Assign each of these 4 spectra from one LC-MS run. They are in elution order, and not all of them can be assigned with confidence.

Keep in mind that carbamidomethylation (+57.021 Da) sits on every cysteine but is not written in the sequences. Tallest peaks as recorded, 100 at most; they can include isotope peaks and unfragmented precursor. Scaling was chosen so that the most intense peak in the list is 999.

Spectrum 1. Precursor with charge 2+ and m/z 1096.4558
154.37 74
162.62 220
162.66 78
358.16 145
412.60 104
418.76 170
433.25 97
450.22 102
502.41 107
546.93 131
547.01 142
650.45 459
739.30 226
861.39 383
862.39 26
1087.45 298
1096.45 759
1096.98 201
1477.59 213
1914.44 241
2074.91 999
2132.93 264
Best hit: EVEIEDPGHASS[Phospho]PSGEENTK - 50% or EVEIEDPGHAS[Phospho]SPSGEENTK - 10% or something else - 40%
Localization is not certain.
Precursor neutral mass: 2190.897 Da
Ion assignments for the first candidate: 861.39 [y8+]; 1477.59 [y14+]; 739.30 [y14++]; 358.16 [b3+]; 1087.45 [parent-H2O++]; 1096.45 [parent++]; 862.39 [y8+ M+1]

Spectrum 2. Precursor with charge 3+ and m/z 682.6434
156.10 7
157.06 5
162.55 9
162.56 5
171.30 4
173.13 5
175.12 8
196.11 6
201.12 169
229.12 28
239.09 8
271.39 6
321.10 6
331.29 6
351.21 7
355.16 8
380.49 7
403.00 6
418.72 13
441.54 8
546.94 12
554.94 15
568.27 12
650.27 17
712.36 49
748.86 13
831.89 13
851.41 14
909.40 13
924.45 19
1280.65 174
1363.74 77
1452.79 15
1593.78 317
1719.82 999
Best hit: DIGS[Phospho]PTDSRLPDSYISSR - 90%
PTMs: phosphorylation on S4
Theoretical neutral mass: 2044.9103 Da
Bond coverage: 7 of 17
Precursor neutral mass: 2044.908 Da
Ion assignments: 175.12 [y1+]; 712.36 [y6+]; 924.45 [y8+]; 1280.65 [y11+]; 748.86 [y13++]; 1593.78 [y14+]; 909.40 [y16++]; 229.12 [b2+]; 831.89 [y15-H3PO4++]; 1719.82 [y16-H3PO4+]; 355.16 [b4-H3PO4+]; 201.12 [a2+]

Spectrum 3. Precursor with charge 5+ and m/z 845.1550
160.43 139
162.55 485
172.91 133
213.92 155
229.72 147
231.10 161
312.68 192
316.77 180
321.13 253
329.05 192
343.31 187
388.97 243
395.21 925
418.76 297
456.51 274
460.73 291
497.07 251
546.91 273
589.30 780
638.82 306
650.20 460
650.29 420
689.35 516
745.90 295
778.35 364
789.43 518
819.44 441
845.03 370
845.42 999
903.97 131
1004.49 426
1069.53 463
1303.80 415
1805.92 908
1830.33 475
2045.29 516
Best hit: KEEAS[Phospho]DEDEDTEYFDAMEDSPAFITVTATDPSHHRR - 25% or KEEASDEDEDTEYFDAMEDS[Phospho]PAFITVTATDPSHHRR - 15% or KEEASDEDEDTEY[Phospho]FDAMEDSPAFITVTATDPSHHRR - 10% or KEEASDEDEDT[Phospho]EYFDAMEDSPAFITVTATDPSHHRR - 5% or something else - 45%
Localization is not certain.
Precursor neutral mass: 4220.739 Da
Ion assignments for the first candidate: 789.43 [y6+]; 395.21 [y6++]; 589.30 [y10++]; 638.82 [y11++]; 689.35 [y12++]; 745.90 [y13++]; 819.44 [y14++]; 1805.92 [y16+]; 1004.49 [y18++]; 231.10 [int(TE)]

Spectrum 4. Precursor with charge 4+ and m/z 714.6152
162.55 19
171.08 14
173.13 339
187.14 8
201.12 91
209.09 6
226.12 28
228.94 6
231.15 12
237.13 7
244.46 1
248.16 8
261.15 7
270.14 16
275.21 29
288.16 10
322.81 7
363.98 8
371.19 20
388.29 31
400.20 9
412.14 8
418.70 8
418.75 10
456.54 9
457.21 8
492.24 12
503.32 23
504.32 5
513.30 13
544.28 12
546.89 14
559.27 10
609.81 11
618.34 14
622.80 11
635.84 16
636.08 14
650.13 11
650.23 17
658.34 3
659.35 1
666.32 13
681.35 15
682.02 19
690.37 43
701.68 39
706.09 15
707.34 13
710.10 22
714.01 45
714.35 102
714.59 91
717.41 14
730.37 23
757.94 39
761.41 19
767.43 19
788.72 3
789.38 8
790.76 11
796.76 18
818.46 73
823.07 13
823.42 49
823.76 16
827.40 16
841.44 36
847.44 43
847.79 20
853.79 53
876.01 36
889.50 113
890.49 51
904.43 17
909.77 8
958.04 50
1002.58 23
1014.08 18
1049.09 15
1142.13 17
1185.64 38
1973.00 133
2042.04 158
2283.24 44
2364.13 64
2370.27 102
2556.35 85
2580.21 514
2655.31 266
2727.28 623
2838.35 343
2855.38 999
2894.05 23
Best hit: SLSTSGES[Phospho]LYHVLGVDKLATVDDIKK - 35% or SLSTS[Phospho]GESLYHVLGVDKLATVDDIKK - 30% or SLST[Phospho]SGESLYHVLGVDKLATVDDIKK - 25% or SLS[Phospho]TSGESLYHVLGVDKLATVDDIKK - 5%
Localization is not certain.
Precursor neutral mass: 2854.432 Da
Ion assignments for the first candidate: 275.21 [y2+]; 388.29 [y3+]; 503.32 [y4+]; 618.34 [y5+]; 717.41 [y6+]; 818.46 [y7+]; 889.50 [y8+]; 1002.58 [y9+]; 757.94 [y14++]; 876.01 [y16++]; 1014.08 [y18++]; 823.07 [y22+++]; 2655.31 [y24+]; 201.12 [b2+]; 288.16 [b3+]; 270.14 [b3-H2O+]; 371.19 [b4-H2O+]; 707.34 [b14-H3PO4++]; 173.13 [a2+]; 710.10 [parent-H2O++++]; 400.20 [int(YHV)]; 504.32 [y4+ M+1]

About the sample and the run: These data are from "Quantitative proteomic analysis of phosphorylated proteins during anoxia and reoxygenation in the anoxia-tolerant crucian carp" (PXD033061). Organism(s): Carassius carassius. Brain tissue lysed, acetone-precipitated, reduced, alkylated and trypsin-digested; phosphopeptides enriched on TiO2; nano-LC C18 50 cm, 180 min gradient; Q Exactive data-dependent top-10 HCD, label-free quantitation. The sample: material: brain; extract: phosphopeptides (TiO2 enrichment). Protease for the digest: trypsin. The experiment used Q Exactive as its mass spectrometer.